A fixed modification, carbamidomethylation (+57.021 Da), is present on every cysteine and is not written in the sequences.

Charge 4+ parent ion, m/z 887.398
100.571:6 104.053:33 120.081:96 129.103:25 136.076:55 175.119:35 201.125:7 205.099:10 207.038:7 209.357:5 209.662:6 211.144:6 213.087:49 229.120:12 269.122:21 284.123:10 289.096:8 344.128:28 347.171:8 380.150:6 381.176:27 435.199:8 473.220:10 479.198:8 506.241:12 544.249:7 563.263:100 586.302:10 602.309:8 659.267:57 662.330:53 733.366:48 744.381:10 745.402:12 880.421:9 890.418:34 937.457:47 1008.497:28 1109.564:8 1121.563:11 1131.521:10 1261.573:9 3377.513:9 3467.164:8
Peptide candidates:
* AGCALLGGETAEMPDMYPPGEYDLAGFAVGAMER | 0.90
Explained intensity: 83%
Cleavages seen: 15 of 33
Source protein: Trifunctional purine biosynthetic protein adenosine-3 (GART, P22102)
Residues: 562-595
Taxon: Homo sapiens
Precursor neutral mass: 3545.563 Da
Residues the ladder does not order: A1-C3, A4-L5, G7-M13, P14-Y17, P18-D23, M32-E33
Matched peaks: y1+ 175.12, y3+ 435.20, y4+ 506.24, y5+ 563.26, y6+ 662.33, y7+ 733.37, y8+ 880.42, y9+ 937.46, y10+ 1008.50, y11+ 1121.56, y17++ 890.42, b3+ 289.10, b5+ 473.22, b6+ 586.30, b13+ 1261.57, internal DL-CO 201.13, internal GF 205.10, internal PD 213.09, internal DL 229.12, internal PGE 284.12, internal MPD 344.13, internal AGFA 347.17, internal PPGE 381.18, internal PPGEYD 659.27, immonium M 104.05, immonium F 120.08, immonium Y 136.08

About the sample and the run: Organism of origin: Homo sapiens. Sample details: strain: SW480; material: colon carcinoma cells; treatment: KP1537; extract: cytoplasmic fraction; method: shotgun LC-MS/MS, Q Exactive. The protease used was trypsin. Frag. method: HCD.